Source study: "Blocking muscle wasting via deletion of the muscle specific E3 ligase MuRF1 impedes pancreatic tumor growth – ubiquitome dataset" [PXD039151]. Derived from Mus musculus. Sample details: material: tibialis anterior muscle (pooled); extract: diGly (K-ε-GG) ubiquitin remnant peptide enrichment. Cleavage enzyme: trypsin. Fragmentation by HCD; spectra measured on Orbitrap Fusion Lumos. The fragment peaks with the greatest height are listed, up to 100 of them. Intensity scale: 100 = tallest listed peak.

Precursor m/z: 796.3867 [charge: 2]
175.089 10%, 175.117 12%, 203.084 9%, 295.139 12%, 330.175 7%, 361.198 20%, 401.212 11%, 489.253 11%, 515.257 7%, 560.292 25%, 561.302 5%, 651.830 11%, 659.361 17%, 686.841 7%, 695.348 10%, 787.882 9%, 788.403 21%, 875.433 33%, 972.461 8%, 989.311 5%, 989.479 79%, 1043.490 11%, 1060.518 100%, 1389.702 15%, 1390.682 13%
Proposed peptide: AMSK(gg)ANSEVAQWR
Certainty: very high
Formula: C66H106N22O22S; Calculated mass: 1590.7573 Da; Error: +1.0 ppm; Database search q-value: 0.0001; Neutral mass: 1590.759 Da; Order taken from the database: A1-M2
Annotation:
1060.518,y9
989.479,y8
875.433,y7
560.292,y4
788.403,y6
361.198,y2
659.361,y5
1389.702,y11
175.117,y1
401.212,internal SK(gg)A
489.253,y3
651.830,y10++
1043.490,y9-NH3
695.348,y11++
175.089,a2
203.084,b2
787.882,prec-NH3++
972.461,y8-NH3
686.841,y11-NH3++
515.257,internal SK(gg)AN
330.175,internal SK(gg)